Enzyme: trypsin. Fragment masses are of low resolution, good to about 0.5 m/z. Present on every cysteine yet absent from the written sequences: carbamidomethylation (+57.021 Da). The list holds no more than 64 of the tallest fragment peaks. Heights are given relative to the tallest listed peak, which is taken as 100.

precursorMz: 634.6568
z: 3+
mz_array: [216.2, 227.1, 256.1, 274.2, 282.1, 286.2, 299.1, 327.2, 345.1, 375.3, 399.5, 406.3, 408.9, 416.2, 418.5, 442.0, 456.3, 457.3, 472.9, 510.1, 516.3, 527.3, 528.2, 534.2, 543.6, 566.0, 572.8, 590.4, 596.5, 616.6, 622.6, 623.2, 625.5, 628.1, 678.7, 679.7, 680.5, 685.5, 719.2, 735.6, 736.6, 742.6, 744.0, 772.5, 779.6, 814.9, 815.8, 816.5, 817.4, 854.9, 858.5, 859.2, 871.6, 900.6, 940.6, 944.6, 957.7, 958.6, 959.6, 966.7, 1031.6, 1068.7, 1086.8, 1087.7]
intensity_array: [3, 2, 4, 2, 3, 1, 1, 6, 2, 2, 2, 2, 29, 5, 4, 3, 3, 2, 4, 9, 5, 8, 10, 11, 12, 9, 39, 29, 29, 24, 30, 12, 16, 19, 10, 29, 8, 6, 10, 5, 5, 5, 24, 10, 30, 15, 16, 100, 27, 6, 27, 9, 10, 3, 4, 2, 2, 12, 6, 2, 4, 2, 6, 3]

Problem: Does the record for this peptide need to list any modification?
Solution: No modifications to list.

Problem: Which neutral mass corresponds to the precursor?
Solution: 1900.949 Da, obtained as 3 × (m/z − 1.00728).

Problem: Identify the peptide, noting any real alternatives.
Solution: DASAAKVEVSKPESQAER
Estimated probability: 99%

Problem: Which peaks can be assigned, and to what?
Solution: 256.1: b3-H2O, 274.2: b3, 327.2: b4-H2O, 345.1: b4, 375.3: y3, 408.9: y7++, 416.2: b5, 472.9: y8++, 510.1: b15+++, 527.3: b6-NH3, 566.0: y10++, 572.8: y16+++, 590.4: y5, 596.5: y17+++, 744.0: y13++, 772.5: b8, 779.6: y14++, 814.9: y15++, 816.5: y7, 817.4: y7 isotope, 858.5: y16++, 871.6: b9, 940.6: b10-H2O, 944.6: y8, 958.6: b10, 959.6: b10 isotope, 1031.6: y9, 1086.8: b11, 1087.7: b11 isotope